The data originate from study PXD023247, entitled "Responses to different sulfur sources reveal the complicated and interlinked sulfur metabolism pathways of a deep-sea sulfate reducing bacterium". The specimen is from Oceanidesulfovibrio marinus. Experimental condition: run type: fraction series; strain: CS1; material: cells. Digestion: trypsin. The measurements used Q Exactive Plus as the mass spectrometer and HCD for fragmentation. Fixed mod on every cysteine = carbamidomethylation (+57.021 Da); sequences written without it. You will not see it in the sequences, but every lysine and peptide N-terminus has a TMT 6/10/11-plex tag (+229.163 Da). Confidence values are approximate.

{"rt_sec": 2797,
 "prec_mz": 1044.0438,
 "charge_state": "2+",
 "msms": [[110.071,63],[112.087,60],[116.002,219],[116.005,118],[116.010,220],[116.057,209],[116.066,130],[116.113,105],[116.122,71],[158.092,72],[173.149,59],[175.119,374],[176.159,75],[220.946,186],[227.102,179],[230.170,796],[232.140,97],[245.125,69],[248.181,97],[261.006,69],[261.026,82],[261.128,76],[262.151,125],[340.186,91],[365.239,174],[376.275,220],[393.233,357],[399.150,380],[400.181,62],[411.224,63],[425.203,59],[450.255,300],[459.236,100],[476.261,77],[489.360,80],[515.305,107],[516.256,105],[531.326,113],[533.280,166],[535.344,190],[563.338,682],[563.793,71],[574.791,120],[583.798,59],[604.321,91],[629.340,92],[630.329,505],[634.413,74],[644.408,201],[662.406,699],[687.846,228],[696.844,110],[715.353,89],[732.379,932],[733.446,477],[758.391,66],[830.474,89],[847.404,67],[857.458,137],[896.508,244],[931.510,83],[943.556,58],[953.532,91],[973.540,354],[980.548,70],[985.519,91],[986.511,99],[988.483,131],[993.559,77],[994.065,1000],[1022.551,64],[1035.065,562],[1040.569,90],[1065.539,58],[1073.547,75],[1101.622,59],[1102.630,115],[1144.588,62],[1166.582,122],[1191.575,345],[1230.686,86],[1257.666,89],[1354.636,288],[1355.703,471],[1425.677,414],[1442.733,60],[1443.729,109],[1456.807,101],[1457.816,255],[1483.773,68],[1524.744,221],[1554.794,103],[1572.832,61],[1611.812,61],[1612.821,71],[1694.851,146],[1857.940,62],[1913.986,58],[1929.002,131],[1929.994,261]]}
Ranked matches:
1) YGLVAYGSSLDQAGPFGR, 99%
Modified residues: only the fixed ones; Formula: C92[13C]4H144N23[15N]O28; Monoisotopic mass: 2086.0686 Da; Error: +2.1 ppm; Share of listed intensity explained: 48%; Cleavages seen: 15 of 17; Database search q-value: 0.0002; Protein: Glutamyl-tRNA(Gln) amidotransferase subunit A (gatA, A0ABX6NMF5); Residues: 200-217; Species: Oceanidesulfovibrio marinus
Interpreted peaks: 112.087: imm. R-NH3, 158.092: y1-NH3, 175.119: y1, 230.170: intact tag, 232.140: y2, 365.239: a1, 393.233: b1, 450.255: b2, 459.236: y4-NH3, 476.261: y4, 516.256: y5-NH3, 533.280: y5, 535.344: a3, 563.338: b3, 604.321: y6, 634.413: a4, 662.406: b4, 715.353: y7-NH3, 732.379: y7, 733.446: b5, 847.404: y8, 896.508: b6, 953.532: b7, 1022.551: b8-H2O, 1040.569: b8, 1191.575: y12, 1354.636: y13, 1355.703: b11, 1425.677: y14, 1483.773: b12, 1524.744: y15, 1554.794: b13, 1611.812: b14, 1612.821: b14 isotope, 1694.851: y17